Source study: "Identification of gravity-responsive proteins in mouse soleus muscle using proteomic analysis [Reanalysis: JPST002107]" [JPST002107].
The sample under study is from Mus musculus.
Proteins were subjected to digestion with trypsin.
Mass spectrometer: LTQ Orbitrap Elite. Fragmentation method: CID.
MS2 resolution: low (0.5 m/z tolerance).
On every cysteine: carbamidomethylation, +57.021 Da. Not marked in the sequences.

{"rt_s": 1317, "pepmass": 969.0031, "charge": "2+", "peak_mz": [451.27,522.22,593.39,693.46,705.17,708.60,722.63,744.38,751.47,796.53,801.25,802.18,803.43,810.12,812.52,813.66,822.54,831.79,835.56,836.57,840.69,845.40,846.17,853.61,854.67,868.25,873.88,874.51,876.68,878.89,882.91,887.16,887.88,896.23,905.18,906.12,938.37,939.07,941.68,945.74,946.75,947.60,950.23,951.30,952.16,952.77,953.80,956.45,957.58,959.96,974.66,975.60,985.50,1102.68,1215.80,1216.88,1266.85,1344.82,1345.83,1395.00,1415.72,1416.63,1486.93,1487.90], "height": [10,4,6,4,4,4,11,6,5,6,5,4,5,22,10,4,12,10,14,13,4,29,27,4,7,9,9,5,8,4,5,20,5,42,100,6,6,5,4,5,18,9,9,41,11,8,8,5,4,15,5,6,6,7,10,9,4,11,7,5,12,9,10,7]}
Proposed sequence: not identified
Measured neutral mass: 1935.992 Da